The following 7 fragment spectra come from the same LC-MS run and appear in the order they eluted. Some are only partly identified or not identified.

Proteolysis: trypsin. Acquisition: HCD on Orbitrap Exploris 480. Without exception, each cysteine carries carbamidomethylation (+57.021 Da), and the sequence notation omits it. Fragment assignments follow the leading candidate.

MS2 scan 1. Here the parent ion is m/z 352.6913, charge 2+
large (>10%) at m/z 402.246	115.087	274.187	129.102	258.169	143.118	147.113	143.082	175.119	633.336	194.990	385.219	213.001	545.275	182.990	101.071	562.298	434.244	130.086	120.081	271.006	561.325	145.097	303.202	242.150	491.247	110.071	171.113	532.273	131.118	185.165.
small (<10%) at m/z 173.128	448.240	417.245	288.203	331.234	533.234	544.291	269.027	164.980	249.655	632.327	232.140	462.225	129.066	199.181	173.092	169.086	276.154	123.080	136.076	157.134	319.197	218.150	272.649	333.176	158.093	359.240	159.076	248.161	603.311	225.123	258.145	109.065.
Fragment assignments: y_1 +K = 147.113, y_3 +GV = 303.202, y_4 +M = 434.244, y_5 +Q = 562.298, y_6 +A = 633.336, b_2 +AA = 143.082, y_1-H2O = 129.102, y_1-NH3 = 130.086, y_5-NH3 = 545.275, a_2 = 115.087, imm. Q = 101.071
Potential peptides:
  AAQMGVK	very likely
Modified residues: none | Molecular formula: C29H53N9O9S

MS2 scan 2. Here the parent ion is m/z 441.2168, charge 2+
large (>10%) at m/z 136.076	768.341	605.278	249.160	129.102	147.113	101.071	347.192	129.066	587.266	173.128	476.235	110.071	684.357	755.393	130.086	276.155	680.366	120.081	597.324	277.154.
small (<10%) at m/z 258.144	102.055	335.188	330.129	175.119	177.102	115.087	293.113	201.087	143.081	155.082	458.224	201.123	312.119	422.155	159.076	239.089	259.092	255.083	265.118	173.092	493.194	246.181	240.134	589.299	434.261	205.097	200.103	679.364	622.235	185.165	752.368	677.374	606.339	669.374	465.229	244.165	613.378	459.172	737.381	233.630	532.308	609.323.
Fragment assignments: y_1 +K = 147.113, y_2 +E = 276.155, y_3 +A = 347.192, y_4 +E = 476.235, y_5 +E = 605.278, y_6 +Y = 768.341, b_2 +LY = 277.154, y_1-H2O = 129.102, y_1-NH3 = 130.086, y_2-H2O = 258.144, y_4-H2O = 458.224, y_5-H2O = 587.266, a_2 = 249.160, internal EA-CO = 173.092, internal EA = 201.087, internal EE = 259.092, internal YE-CO = 265.118, internal YE = 293.113, internal EEA-H2O = 312.119, internal EEA = 330.129, internal YEE = 422.155, internal EEAE = 459.172, internal YEEA = 493.194, imm. E = 102.055, imm. Y = 136.076
Potential peptides:
  LYEEAEK	near certain
Modified residues: none | Molecular formula: C39H60N8O15

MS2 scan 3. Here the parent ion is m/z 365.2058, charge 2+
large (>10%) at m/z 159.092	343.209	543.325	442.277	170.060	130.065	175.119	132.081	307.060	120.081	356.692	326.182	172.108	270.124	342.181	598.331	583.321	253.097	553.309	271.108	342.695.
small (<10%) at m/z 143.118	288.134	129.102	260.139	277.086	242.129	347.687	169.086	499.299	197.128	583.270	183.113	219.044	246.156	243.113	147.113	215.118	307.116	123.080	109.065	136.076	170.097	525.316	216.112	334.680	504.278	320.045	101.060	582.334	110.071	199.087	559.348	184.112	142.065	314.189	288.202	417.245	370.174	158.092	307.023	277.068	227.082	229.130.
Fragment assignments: no ion series assigned
Potential peptides: unassigned

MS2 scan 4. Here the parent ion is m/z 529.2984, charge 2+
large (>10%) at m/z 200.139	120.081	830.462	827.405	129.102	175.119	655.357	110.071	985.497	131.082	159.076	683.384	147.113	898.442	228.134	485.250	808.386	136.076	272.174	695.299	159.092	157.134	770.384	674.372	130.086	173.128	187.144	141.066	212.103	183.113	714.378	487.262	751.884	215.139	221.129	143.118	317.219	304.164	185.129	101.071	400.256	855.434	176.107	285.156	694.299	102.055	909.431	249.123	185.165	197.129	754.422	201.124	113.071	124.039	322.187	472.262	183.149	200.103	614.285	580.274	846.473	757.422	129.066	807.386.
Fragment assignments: y_1 +K = 147.113, y_3 +VA = 317.219, y_6 +EEV = 674.372, y_8 +GV = 830.462, b_2 +NL = 228.134, b_3 +G = 285.156, y_1-H2O = 129.102, y_1-NH3 = 130.086, y_2-NH3 = 201.124, a_2 = 200.139, imm. E = 102.055
Potential peptides:
  NLGVEEVVAK	likely

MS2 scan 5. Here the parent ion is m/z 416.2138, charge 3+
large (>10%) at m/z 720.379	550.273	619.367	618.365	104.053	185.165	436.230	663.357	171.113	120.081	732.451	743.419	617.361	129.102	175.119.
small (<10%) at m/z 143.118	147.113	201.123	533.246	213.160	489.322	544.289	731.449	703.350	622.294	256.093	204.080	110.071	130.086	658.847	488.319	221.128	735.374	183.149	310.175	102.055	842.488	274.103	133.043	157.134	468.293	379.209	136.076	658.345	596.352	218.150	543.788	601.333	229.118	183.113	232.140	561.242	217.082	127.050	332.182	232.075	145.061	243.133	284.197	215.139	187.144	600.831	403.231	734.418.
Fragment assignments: no ion series assigned
Potential peptides: no peptide assigned

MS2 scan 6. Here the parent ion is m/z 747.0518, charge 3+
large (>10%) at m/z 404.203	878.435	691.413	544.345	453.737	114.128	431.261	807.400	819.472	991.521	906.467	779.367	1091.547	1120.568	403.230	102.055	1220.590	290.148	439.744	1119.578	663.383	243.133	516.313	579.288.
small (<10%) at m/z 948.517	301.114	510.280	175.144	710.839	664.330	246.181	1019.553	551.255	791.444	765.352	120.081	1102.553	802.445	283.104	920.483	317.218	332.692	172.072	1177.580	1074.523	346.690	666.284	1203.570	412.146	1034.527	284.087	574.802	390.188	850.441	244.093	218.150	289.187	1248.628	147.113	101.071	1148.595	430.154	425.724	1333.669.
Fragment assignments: no ion series assigned
Potential peptides: none found

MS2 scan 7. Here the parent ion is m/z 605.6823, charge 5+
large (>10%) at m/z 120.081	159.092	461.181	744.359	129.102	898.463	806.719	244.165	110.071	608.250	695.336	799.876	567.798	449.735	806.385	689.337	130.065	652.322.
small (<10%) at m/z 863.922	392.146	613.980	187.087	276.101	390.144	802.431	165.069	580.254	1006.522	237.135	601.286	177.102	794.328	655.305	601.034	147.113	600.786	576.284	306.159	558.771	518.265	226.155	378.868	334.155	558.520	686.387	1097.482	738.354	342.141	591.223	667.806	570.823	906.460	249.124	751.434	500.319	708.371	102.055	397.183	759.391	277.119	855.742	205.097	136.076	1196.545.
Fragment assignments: no ion series assigned
Potential peptides: unidentified